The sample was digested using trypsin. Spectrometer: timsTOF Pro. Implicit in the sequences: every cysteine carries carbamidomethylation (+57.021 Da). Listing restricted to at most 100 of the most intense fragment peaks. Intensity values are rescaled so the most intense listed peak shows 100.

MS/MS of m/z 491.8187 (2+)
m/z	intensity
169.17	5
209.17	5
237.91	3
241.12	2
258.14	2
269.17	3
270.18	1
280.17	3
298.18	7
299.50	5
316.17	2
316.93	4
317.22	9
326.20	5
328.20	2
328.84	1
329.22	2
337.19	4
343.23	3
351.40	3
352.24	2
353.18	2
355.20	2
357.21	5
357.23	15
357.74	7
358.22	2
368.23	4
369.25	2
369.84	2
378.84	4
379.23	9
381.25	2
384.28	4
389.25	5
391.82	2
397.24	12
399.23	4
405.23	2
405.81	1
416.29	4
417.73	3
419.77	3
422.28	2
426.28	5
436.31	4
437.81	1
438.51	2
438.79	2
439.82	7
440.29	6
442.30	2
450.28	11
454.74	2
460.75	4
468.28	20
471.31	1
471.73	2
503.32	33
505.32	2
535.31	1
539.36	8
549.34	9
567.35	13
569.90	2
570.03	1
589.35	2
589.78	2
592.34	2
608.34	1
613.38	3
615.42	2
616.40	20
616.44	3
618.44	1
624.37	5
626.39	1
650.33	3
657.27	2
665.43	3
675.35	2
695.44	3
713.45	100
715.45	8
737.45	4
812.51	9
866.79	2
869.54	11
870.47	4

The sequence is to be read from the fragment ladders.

The precursor ion at m/z 491.8187 carries charge 2+, so its neutral mass is 981.623 Da.

y-ion series, C-terminus onward, starting at 19.018 (water plus a proton):
y ion 317.22: +298.20 = a gap (residues unknown)
y ion 416.29: +99.07 = V
y ion 503.32: +87.03 = S
y ion 616.40: +113.08 = L/I
y ion 713.45: +97.05 = P
y ion 812.51: +99.06 = V
y ion 869.54: +57.03 = G
MH+ - last y ion: 113.09 = L/I

b ladder, read from the N-terminal end, beginning with a proton (1.007):
b ion 270.18: +269.17 = maybe L/I + R; order not shown
b ion 567.35: +297.17 = a gap (residues unknown)
b ion 737.45: +170.10 = maybe A + V, or G + L/I; order not shown
From: last b ion; to: whole peptide (MH+ - H2O); difference: 227.17 = maybe K + V; order not shown

Joining the ladders at b 737.45 and y 317.22: 71.03 = A

Putting the steps together: LGVPLSVA[227.17]. This is not a full sequence. Any L could be I.

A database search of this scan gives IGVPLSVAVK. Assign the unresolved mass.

227.17: VK, 227.163 by calculation
The whole peptide comes to 981.622 Da, against 981.623 measured.

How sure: very high, 99%
Matched peaks: 317.22 (y3), 416.29 (y4), 503.32 (y5), 616.40 (y6), 713.45 (y7), 357.23 (y7++), 812.51 (y8), 869.54 (y9), 270.18 (b3), 567.35 (b6), 737.45 (b8), 695.44 (y7-H2O), 549.34 (b6-H2O), 258.14 (internal SVA), 357.21 (internal SVAV), 397.24 (internal VPLS), 468.28 (internal PLSVA)